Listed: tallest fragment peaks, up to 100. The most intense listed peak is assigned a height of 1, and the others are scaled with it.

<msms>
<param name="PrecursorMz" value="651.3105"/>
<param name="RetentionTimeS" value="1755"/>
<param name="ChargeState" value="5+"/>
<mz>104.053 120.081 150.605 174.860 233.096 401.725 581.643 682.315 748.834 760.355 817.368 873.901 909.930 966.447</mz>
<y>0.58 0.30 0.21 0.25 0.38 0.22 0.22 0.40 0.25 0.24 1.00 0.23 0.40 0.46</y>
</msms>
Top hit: METNEKTNFIINAIDEDNKNHVYTNER
Match probability: 60%
Next best: none found
Neutral mass: 3251.516 Da
Interpreted peaks: 817.368 is y13^2+ | 104.053 is imm M | 966.447 is y16^2+ | 682.315 is y5 | 233.096 is a2 | 120.081 is imm F | 873.901 is y14^2+

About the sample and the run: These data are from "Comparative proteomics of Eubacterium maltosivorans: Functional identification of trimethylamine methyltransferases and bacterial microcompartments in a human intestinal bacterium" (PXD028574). The analysed material came from Eubacterium maltosivorans. Sample details: material: cells; medium: basal medium with 2.5 g/L peptone and 2.5 g/L yeast extract; time: late exponential phase. The peptides result from digestion with trypsin. Note that the data were acquired on Orbitrap Exploris 480 with HCD fragmentation.